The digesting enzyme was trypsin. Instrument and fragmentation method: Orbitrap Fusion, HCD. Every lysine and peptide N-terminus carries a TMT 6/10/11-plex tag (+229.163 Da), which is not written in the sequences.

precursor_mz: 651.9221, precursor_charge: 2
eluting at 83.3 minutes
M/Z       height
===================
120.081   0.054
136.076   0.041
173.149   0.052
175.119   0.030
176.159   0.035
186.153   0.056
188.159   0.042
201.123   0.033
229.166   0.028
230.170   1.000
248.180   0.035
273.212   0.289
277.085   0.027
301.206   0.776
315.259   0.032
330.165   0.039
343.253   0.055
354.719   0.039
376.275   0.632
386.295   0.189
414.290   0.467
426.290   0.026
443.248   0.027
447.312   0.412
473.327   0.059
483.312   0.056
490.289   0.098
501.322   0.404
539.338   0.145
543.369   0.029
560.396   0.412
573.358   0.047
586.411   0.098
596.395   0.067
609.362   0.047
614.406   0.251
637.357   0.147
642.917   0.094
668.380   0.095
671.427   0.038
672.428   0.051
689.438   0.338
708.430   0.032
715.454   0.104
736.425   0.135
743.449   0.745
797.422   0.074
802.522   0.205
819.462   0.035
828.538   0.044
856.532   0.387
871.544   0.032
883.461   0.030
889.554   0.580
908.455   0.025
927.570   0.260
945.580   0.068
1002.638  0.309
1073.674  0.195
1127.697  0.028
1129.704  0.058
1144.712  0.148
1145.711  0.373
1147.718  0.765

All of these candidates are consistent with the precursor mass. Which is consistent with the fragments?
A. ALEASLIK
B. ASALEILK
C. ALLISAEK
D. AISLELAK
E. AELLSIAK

D, that is, AISLELAK. b and y ions that find a matching peak: 6 for A, 4 for B, 6 for C, 14 for D and 8 for E.

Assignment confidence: 0.99
Marked peaks:
  201.123 int IS
  230.170 whole tag
  273.212 a1
  301.206 b1
  330.165 int SLE
  376.275 y1
  386.295 a2
  414.290 b2
  443.248 int ISLE
  447.312 y2
  473.327 a3
  483.312 b3-H2O
  501.322 b3
  543.369 y3-NH3
  560.396 y3
  586.411 a4
  596.395 b4-H2O
  614.406 b4
  642.917 precursor-H2O 2+
  671.427 y4-H2O
  689.438 y4
  715.454 a5
  743.449 b5
  802.522 y5
  828.538 a6
  856.532 b6
  871.544 y6-H2O
  889.554 y6
  927.570 b7
  1002.638 y7